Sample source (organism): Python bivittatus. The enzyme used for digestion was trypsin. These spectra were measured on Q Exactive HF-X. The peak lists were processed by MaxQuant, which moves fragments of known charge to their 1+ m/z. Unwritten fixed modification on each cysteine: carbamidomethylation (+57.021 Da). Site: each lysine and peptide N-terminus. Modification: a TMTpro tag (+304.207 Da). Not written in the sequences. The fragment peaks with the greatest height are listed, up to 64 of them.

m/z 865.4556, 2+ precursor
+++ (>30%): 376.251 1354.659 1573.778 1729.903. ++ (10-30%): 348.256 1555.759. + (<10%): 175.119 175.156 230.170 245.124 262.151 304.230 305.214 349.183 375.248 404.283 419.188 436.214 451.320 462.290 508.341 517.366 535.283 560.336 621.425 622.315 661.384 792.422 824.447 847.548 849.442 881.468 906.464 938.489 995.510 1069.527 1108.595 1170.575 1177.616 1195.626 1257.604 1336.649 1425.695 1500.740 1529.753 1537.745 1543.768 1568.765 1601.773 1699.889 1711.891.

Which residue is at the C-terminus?
That is arginine (R).

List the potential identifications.
- APSTYGGGLSVSSSR, probability 0.99

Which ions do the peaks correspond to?
* 175.119 = y1
* 245.124 = y2-NH3
* 262.151 = y2
* 305.214 = tag ion
* 348.256 = a1
* 349.183 = y3
* 376.251 = b1
* 419.188 = y4-NH3
* 436.214 = y4
* 535.283 = y5
* 560.336 = b3
* 622.315 = y6
* 661.384 = b4
* 792.422 = y8
* 824.447 = b5
* 849.442 = y9
* 881.468 = b6
* 906.464 = y10
* 938.489 = b7
* 995.510 = b8
* 1069.527 = y11
* 1108.595 = b9
* 1170.575 = y12
* 1177.616 = b10-H2O
* 1195.626 = b10
* 1257.604 = y13
* 1336.649 = y14-H2O
* 1354.659 = y14
* 1729.903 = p

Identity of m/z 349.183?
Identity of m/z 349.183: y3 - the last 3 residues (SSR), charge 1+.

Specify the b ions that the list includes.
b1, b3, b4, b5, b6, b7, b8, b9 and b10.